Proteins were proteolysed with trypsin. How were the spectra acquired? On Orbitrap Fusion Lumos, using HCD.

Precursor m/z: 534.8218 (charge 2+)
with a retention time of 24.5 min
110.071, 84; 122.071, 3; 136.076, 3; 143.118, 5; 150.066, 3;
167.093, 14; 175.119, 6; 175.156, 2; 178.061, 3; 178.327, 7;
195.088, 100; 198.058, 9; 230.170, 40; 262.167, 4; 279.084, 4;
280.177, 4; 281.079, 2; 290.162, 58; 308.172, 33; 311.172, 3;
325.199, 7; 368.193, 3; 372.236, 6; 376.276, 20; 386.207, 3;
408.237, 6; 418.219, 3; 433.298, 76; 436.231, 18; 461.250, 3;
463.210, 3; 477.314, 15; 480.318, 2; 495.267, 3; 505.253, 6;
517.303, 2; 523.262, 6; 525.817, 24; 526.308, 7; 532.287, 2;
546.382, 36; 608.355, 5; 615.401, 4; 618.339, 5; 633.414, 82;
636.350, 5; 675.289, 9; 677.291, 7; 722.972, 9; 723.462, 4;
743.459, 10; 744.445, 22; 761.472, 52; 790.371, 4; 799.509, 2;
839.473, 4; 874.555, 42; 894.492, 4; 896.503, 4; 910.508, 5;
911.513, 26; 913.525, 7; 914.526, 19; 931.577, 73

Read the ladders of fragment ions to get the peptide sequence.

Converting the precursor at m/z 534.8218 (2+) to neutral mass gives 1067.629 Da.

y series, C-terminal residue first, counted from water plus a proton (19.018):
y1 376.276: +357.258 = K(+229.16)
y2 433.298: +57.022 = G
y3 546.382: +113.084 = L/I
y4 633.414: +87.032 = S
y5 761.472: +128.058 = Q
y6 874.555: +113.083 = L/I
y7 931.577: +57.022 = G
Between the last y ion and the whole peptide (MH+): 137.06 = H

b series (read from the N-terminus; start 1.007, a proton):
b2 195.088: +194.081 = tentatively G + H, order unknown
b3 308.172: +113.084 = L/I
b4 436.231: +128.059 = Q
b5 523.262: +87.031 = S
b6 636.350: +113.088 = L/I
Between the last b ion and the whole peptide (MH+ - H2O): 414.28 = tentatively G + K(+229.16), order unknown

The assignment is HGLQSLGK[TMT6plex], and calculation gives its mass as 1067.629 Da. Caveat: nothing in these steps tells L from I.

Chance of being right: 99%
Peak annotations: {"y1": 376.276, "y2": 433.298, "y3": 546.382, "y4": 633.414, "y5": 761.472, "y6": 874.555, "y7": 931.577, "b2": 195.088, "b3": 308.172, "b4": 436.231, "b5": 523.262, "b6": 636.350, "y4-H2O": 615.401, "y5-H2O": 743.459, "y5-NH3": 744.445, "y5-H2O 2+": 372.236, "b3-H2O": 290.162, "b4-H2O": 418.219, "b5-H2O": 505.253, "b6-H2O": 618.339, "a2": 167.093, "a3": 280.177, "a4": 408.237, "a5": 495.267, "a6": 608.355, "p-H2O 2+": 525.817, "p-NH3 2+": 526.308, "internal-GLQS": 386.207, "Imm-H": 110.071, "intact tag": 230.170}